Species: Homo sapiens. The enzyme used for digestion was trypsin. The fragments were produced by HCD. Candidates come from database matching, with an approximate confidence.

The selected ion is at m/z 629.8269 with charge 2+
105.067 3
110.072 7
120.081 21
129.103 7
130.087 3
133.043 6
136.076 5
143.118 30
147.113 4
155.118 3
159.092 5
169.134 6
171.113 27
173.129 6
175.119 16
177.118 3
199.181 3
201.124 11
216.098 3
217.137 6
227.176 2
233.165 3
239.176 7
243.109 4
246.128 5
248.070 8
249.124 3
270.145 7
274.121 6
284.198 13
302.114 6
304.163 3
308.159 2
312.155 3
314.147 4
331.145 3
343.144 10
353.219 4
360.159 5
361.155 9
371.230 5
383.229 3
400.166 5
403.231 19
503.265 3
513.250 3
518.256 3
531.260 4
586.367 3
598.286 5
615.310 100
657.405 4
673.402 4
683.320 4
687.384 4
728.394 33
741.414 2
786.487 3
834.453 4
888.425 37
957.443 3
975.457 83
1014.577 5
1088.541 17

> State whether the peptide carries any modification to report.
Yes, namely carbamidomethylation on C5.

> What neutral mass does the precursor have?
1257.639 Da [(m/z − 1.00728) × 2].

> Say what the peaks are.
imm C(cam) at 133.043 | a2 at 143.118 | b2 at 171.113 | int(LS-CO) at 173.129 | y1 at 175.119 | int(LL-CO) at 199.181 | int(LS) at 201.124 | int(LL) at 227.176 | int(C[Carbamidomethyl]L-CO) at 246.128 | int(SC[Carbamidomethyl]) at 248.070 | int(C[Carbamidomethyl]L) at 274.121 | b3 at 284.198 | y2 at 304.163 | y5++ at 308.159 | int(PDV) at 312.155 | int(LSC[Carbamidomethyl]-H2O) at 343.144 | b4-H2O at 353.219 | int(LSC[Carbamidomethyl]) at 361.155 | b4 at 371.230 | y3 at 403.231 | a5 at 503.265 | b5-H2O at 513.250 | y4 at 518.256 | b5 at 531.260 | y5-NH3 at 598.286 | y5 at 615.310 | y6 at 728.394 | y7 at 888.425 | y8-H2O at 957.443 | y8 at 975.457 | y9 at 1088.541

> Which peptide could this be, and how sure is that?
GLLSC[Carbamidomethyl]LPDVER (prob. 0.99)

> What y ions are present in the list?
y1, y2, y3, y4, y5, y6, y7, y8 and y9.

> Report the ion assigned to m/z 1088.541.
The peak at m/z 1088.541 is assigned to y9, which represents the last 9 residues (LSCLPDVER), charge 1+.